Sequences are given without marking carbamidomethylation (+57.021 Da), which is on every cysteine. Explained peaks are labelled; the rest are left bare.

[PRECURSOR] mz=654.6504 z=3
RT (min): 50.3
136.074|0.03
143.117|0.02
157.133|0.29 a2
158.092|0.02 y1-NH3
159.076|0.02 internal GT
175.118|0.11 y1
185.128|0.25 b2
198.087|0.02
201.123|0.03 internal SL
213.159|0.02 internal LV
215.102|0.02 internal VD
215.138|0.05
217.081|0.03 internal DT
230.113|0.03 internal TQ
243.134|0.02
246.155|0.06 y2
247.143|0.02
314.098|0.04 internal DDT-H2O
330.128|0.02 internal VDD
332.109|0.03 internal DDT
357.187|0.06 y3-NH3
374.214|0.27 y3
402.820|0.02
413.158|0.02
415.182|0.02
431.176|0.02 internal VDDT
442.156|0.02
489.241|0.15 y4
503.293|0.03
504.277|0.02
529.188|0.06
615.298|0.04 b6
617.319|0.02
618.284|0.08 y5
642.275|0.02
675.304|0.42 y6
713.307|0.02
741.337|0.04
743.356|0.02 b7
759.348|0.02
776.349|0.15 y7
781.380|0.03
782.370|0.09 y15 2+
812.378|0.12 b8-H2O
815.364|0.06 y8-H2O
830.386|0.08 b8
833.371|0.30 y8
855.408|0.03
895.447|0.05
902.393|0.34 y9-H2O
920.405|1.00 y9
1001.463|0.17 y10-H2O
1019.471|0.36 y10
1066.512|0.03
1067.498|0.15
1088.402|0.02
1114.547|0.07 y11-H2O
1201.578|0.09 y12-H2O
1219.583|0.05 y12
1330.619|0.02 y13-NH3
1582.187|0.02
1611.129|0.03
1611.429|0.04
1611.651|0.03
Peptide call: ALVDDTQSLVSGTGEDQAR
Match probability: 99%
PTMs: none; Calculated monoisotopic mass: 1960.9338 Da; Error: -2.2 ppm; Explained intensity: 85%; Cleavages seen: 15 of 18; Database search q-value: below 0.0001; Observed mass: 1960.929 Da

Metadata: The sample originates from Schistosoma mansoni. Sample conditions: material: esophageal fragment of adult worm; time: adult, 45 days after mouse infection. The enzyme used for digestion was trypsin. Note that the instrument was Q Exactive HF.